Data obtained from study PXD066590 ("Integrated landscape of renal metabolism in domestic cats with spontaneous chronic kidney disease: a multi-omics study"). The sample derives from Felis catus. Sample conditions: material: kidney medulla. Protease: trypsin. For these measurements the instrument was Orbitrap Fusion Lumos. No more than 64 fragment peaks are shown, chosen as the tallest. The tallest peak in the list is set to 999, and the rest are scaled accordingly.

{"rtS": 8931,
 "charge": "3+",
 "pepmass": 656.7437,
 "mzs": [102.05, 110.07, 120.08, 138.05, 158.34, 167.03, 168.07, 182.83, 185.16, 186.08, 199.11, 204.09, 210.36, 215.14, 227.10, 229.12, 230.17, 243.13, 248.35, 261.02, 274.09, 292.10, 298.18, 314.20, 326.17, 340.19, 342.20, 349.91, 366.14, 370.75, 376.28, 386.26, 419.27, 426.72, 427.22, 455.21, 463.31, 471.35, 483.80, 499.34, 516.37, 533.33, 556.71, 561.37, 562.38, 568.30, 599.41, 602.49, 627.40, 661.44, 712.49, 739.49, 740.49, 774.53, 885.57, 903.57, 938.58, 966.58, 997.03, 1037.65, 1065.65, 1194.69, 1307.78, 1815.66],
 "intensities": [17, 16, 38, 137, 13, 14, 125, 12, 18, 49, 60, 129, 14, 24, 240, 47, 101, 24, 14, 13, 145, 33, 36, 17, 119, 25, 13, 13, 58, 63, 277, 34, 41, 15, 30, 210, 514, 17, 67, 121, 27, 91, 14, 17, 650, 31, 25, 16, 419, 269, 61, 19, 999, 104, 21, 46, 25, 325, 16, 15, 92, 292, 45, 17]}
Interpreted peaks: 376.28 y1 | 463.31 y2 | 562.38 y3 | 661.44 y4 | 774.53 y5 | 903.57 y6 | 386.26 b2 | 499.34 b3 | 627.40 b4 | 740.49 b5 | 966.58 b7 | 1065.65 b8 | 1194.69 b9 | 1307.78 b10 | 885.57 y6-H2O | 471.35 a3 | 599.41 a4 | 712.49 a5 | 938.58 a7 | 199.11 internal PE-CO | 215.14 internal EL-CO | 227.10 internal PE | 229.12 internal EV | 243.13 internal EL | 326.17 internal PEV | 340.19 internal LPE | 342.20 internal VEL | 455.21 internal PEVE | 568.30 internal PEVEL | 102.05 immonium E | 230.17 cleaved tag
Match: [TMT6plex]-VGIQLPEVELVVSK[TMT6plex] (secure)
Precursor error: +1.0 ppm
Cleavages seen: 11 of 13
Protein: PDZ domain-containing protein (AHNAK, A0ABI8ARC1)
Protein positions: 5736-5749